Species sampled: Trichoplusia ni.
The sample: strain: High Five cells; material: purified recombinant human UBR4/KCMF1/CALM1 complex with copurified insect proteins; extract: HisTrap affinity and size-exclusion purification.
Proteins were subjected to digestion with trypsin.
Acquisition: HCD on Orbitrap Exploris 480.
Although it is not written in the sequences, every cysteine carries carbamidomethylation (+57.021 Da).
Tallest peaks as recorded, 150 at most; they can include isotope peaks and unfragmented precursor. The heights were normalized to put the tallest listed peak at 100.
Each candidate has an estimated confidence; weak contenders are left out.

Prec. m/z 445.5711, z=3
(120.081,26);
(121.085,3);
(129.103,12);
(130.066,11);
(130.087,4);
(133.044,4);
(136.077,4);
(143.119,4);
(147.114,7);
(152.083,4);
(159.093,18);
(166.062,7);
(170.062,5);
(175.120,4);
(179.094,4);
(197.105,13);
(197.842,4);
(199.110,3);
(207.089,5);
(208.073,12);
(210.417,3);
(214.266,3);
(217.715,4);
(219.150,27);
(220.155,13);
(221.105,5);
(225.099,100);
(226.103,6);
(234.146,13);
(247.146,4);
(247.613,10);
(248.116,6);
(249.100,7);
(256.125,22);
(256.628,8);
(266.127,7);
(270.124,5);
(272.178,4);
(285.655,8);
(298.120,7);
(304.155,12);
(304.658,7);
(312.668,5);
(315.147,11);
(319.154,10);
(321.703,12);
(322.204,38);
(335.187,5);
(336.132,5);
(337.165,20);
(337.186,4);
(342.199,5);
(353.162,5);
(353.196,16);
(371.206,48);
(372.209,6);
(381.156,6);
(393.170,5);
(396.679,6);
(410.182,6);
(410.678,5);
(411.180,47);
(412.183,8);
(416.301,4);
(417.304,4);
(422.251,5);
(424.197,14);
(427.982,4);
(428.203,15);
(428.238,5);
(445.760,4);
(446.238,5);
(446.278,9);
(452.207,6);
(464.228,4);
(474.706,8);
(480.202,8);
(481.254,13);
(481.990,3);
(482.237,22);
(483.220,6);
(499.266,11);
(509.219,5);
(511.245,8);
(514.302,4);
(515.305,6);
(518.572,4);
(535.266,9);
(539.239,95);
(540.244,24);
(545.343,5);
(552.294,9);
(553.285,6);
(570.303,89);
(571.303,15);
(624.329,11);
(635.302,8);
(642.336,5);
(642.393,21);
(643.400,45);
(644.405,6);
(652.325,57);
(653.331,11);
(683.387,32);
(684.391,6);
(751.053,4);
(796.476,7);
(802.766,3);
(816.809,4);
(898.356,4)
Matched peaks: 147.114 = y1; 234.146 = y2; 371.206 = y3; 499.266 = y4; 570.303 = y5; 285.655 = y5²⁺; 683.387 = y6; 342.199 = y6²⁺; 796.476 = y7; 225.099 = b2; 411.180 = b3; 539.239 = b4; 270.124 = b4²⁺; 652.325 = b5; 129.103 = y1-H2O; 130.087 = y1-NH3; 353.196 = y3-H2O; 481.254 = y4-H2O; 482.237 = y4-NH3; 552.294 = y5-H2O; 207.089 = b2-H2O; 393.170 = b3-H2O; 635.302 = b5-NH3; 197.105 = a2; 511.245 = a4; 624.329 = a5; 266.127 = int(QH); 315.147 = int(WQ); 337.165 = int(AQH); 353.162 = int(QHS); 424.197 = int(AQHS); 452.207 = int(HWQ); 159.093 = immonium W; 226.103 = b2 isotope; 372.209 = y3 isotope; 412.183 = b3 isotope; 540.244 = b4 isotope; 571.303 = y5 isotope; 653.331 = b5 isotope; 684.391 = y6 isotope
Putative peptide: SHWQLLAQHSK (0.99)
Mods: none; Molecular formula: C60H91N19O16; Calculated monoisotopic mass: 1333.6891 Da; Backbone bonds with an ion: 9 of 10; Neutral mass: 1333.691 Da; Order not shown by the fragments: S1-H2